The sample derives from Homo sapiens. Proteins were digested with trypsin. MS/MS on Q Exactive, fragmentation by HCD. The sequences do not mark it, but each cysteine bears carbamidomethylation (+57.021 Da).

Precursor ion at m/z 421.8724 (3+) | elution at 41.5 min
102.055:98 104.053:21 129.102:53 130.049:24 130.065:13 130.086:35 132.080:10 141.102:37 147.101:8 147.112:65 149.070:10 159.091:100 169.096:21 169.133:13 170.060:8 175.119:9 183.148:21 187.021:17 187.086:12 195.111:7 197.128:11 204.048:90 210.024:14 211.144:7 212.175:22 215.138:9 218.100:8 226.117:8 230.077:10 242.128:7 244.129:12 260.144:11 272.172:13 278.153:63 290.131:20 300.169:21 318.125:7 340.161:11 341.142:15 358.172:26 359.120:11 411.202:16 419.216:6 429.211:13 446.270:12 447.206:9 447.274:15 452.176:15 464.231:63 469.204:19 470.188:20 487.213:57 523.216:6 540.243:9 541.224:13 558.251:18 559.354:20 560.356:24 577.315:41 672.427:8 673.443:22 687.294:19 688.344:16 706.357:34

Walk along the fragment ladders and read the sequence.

Converting the precursor at m/z 421.8724 (3+) to neutral mass gives 1262.595 Da.

y series, C-terminal residue first, counted from water plus a proton (19.018):
y1 147.112: +128.094 = K
y2 278.153: +131.041 = M
y3 464.231: +186.078 = W
y4 577.315: +113.084 = L/I
y5 706.357: +129.042 = E
Last y -> MH+ (whole peptide): 557.25 = an open gap

The b-ion series, read from the N-terminus, with a start of 1.007 (one proton):
b2 244.129: +243.122 = maybe D + K, or R + S; order not shown
b3 358.172: +114.043 = N
b4 487.213: +129.041 = E
b5 558.251: +71.038 = A
b6 687.294: +129.043 = E

Putting the steps together: (243.122 Da)NEAELWMK. This is not a full sequence. L = Leu or Ile.

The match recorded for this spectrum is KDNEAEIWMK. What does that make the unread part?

KD accounts for the 243.122 gap (calc. 243.122).
Whole peptide: calculated 1262.597 Da, measured 1262.595.

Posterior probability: 99%
Ions assigned:
102.06: imm(E)
104.05: imm(M)
129.10: y1-H2O
130.09: y1-NH3
147.11: y1
159.09: imm(W)
226.12: b2-H2O
230.08: internal-DN
244.13: b2
260.14: y2-H2O
278.15: y2
290.13: internal-WM-CO
300.17: internal-IW
318.13: internal-WM
340.16: b3-H2O
341.14: b3-NH3
358.17: b3
359.12: internal-DNE
411.20: internal-EIW-H2O
429.21: internal-EIW
447.21: y3-NH3
464.23: y3
469.20: b4-H2O
470.19: b4-NH3
487.21: b4
540.24: b5-H2O
541.22: b5-NH3
558.25: b5
577.32: y4
687.29: b6
688.34: y5-H2O
706.36: y5